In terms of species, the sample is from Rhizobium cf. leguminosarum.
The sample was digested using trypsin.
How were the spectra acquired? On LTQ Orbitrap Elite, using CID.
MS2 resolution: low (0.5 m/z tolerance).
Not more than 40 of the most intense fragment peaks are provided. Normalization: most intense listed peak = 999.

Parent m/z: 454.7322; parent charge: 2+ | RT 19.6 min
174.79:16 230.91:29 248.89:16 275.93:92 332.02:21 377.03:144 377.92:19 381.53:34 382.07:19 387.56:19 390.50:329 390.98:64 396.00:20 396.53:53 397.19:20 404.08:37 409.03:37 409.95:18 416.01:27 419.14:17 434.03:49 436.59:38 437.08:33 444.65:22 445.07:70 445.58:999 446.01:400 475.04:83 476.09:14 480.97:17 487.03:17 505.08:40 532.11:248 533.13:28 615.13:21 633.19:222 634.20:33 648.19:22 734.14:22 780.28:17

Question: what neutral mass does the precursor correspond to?
907.450 Da, which is the difference m/z − 1.00728 multiplied by 2.

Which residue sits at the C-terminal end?
The residue is arginine (R).

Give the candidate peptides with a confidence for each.
GAFTGAQTR
Match confidence: 0.99

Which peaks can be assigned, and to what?
404.08 -> y(3), 475.04 -> y(4), 532.11 -> y(5), 633.19 -> y(6), 390.50 -> y(7)^2, 377.03 -> b(4), 434.03 -> b(5), 505.08 -> b(6), 734.14 -> b(8), 416.01 -> b(5)-H2O, 487.03 -> b(6)-H2O, 275.93 -> b(3) or y(2), 445.58 -> precursor-H2O^2, 377.92 -> b(4) isotope, 476.09 -> y(4) isotope, 533.13 -> y(5) isotope, 634.20 -> y(6) isotope

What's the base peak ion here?
That peak, m/z 445.58, is precursor-H2O^2: the whole peptide after loss of water.

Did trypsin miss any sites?
None were missed.

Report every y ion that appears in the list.
y3, y4, y5, y6 and y7.

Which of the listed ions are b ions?
b4, b5, b6 and b8.